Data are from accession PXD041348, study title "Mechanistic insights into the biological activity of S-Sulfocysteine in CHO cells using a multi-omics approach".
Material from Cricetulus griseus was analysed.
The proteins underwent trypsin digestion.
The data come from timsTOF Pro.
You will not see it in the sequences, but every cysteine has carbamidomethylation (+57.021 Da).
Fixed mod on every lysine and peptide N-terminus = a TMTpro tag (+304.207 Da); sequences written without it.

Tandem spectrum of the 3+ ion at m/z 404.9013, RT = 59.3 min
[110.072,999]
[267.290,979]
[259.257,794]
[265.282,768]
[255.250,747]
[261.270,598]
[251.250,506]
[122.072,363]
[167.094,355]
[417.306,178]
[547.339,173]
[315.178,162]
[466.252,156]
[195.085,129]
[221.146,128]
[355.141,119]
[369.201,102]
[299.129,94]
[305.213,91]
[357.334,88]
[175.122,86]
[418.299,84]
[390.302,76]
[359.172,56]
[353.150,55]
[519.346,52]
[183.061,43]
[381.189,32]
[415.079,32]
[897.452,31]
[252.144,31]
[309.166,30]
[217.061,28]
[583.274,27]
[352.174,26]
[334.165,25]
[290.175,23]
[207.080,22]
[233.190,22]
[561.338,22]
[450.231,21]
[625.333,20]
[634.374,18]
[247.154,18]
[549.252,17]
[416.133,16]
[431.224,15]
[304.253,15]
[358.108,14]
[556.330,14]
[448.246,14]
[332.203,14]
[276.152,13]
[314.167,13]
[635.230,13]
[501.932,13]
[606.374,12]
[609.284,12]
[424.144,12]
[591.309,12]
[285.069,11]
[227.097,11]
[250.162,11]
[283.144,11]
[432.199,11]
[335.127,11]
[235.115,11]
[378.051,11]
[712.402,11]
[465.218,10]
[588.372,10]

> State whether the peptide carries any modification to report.
No, none.

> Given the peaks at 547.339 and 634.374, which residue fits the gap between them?
It works out to 87.035, which fits serine (S) (residue mass 87.032).

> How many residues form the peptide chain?
It has 8 residues.

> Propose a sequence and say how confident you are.
IESLPGHR 90%

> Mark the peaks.
110.072 [imm(H)], 175.122 [y1], 290.175 [y5²⁺], 305.213 [tag ion], 352.174 [y3-NH3], 369.201 [y3], 390.302 [a1], 418.299 [b1], 466.252 [y4], 519.346 [a2], 547.339 [b2], 606.374 [a3], 634.374 [b3]

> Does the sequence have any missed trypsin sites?
Missed sites: 0.

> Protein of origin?
Alpha- and gamma-adaptin-binding protein p34 (Aagab, G3H8P1), residues 217 to 224 (not unique: other genes encoding it, 1).

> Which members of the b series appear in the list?
b1, b2 and b3.